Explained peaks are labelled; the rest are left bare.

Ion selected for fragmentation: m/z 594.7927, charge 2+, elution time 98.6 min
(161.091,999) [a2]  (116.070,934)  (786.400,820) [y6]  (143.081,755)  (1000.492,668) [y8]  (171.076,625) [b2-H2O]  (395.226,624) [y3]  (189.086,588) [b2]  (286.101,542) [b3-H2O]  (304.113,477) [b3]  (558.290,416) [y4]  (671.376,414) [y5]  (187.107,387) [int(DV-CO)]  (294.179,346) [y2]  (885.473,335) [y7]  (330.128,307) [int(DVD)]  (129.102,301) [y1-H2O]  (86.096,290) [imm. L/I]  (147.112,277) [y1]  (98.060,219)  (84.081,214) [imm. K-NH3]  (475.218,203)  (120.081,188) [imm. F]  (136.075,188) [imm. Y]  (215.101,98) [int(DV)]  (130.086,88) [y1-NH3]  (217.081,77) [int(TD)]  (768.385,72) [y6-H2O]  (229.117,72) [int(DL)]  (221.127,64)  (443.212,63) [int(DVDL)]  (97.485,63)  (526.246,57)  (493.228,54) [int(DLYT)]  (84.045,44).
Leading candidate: STDVDLYTFK - secure, 99%
Chemical formula: C54H81N11O19
Calculated mass: 1187.5710 Da
Mass error: -0.1 ppm
Explained intensity: 80%
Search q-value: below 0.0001
Species: Saccharomyces cerevisiae
Measured neutral mass: 1187.571 Da
Order not fixed by the main ion series: S1-T2

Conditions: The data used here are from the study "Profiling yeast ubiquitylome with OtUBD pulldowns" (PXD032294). Species sampled: Saccharomyces cerevisiae. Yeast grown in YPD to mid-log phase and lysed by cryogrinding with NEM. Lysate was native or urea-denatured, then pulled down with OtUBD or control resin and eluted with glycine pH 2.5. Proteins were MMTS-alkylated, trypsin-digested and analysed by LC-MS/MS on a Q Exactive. Conditions of this sample: material: whole cell lysate, affinity pulldown eluate; medium: YPD; time: mid-exponential phase. Digestion: trypsin. The mass spectrometer was Q Exactive.